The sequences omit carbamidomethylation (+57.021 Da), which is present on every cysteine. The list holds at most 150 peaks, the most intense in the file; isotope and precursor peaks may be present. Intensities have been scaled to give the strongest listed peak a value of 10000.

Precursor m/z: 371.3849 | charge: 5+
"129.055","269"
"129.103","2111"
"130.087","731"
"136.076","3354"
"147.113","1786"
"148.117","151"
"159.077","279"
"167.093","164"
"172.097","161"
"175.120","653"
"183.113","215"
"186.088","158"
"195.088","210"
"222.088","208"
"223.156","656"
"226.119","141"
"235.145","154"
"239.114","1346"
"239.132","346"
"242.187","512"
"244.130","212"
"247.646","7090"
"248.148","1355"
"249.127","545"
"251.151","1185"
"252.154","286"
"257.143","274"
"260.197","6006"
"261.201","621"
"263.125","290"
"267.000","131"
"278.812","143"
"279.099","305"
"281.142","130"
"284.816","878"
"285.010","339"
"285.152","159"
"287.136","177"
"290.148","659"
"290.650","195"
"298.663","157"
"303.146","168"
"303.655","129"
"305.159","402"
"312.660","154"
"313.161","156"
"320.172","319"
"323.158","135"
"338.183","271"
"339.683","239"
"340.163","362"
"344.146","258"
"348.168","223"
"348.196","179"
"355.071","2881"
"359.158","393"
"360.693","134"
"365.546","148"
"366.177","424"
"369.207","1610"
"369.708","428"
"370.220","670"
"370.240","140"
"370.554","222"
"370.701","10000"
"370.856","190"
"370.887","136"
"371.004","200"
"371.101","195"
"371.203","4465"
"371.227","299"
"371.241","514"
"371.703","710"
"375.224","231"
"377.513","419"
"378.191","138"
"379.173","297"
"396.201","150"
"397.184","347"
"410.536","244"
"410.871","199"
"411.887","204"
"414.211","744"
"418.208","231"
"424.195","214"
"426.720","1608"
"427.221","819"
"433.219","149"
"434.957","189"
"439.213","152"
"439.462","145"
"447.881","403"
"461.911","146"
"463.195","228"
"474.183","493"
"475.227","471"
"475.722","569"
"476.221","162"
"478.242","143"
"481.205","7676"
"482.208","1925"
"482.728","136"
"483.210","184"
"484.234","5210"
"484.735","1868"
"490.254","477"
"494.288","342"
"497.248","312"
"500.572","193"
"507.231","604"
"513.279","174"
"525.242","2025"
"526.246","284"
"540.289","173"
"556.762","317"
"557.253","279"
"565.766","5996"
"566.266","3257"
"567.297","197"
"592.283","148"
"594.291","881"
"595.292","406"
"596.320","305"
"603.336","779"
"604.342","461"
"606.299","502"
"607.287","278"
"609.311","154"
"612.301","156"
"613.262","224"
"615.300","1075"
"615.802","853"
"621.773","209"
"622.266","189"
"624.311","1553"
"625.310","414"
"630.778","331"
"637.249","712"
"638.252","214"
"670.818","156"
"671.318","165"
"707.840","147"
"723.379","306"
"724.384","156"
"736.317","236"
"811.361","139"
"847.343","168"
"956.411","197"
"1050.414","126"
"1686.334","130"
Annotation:
247.65	y_3^2
565.77	y_8^2
484.23	y_7^2
136.08	Y immonium
566.27	y_8^2 M+1
484.74	y_7^2 M+1
369.21	y_5^2
426.72	y_6^2
624.31	b_6
248.15	y_3^2 M+1
239.11	int(TH)
615.30	y_9^2
284.82	y_6^3
615.80	y_9^2 M+1
427.22	y_6^2 M+1
175.12	y_1
475.72	y_7-NH3^2
606.30	b_6-H2O
474.18	int(DDKD)
475.23	y_7-H2O^2
369.71	y_5^2 M+1
377.51	y_8^3
625.31	b_6 M+1
305.16	y_4^2
359.16	int(DDK)
340.16	int(THT)
397.18	int(THTG)
239.13	y_3-NH3^2
494.29	y_3
320.17	b_3-H2O
556.76	y_8-H2O^2
723.38	b_7
279.10	int(YD)
596.32	a_6
159.08	int(TG)
557.25	y_8-NH3^2
607.29	b_6-NH3
338.18	b_3
410.54	y_9^3
418.21	y_6-NH3^2
183.11	b_2-H2O
424.20	int(HTGQ)
244.13	int(DK)
410.87	y_9^3 M+1
287.14	int(TGQ)
671.32	y_10-NH3^2 M+1
476.22	y_7-NH3^2 M+1
285.15	y_6^3 M+1
186.09	int(GQ)
724.38	b_7 M+1
670.82	y_10-NH3^2
312.66	b_6^2
609.31	y_4
592.28	y_4-NH3
707.84	y_11^2
478.24	b_5-H2O
323.16	y_7^3
360.69	y_5-NH3^2
303.66	b_6-H2O^2
Proposed sequence: VTHTGQVYDDKDYRR
Estimated probability: 99%
Competing matches: none
Chemical formula: C79H121N25O27 | Calculated mass: 1851.8864 Da | Precursor error: +0.9 ppm | Intensity explained: 44% | Cleavages seen: 10 of 14 | Protein's organism: Homo sapiens

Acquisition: Species sampled: Homo sapiens. Sample details: clinical group: histologically normal; time: fetal; material: liver; extract: basic reversed-phase peptide fractionation; method: basic reversed-phase fractionation, LTQ Orbitrap Elite; fraction: 13. Proteins were digested with trypsin. The experiment used HCD for fragmentation.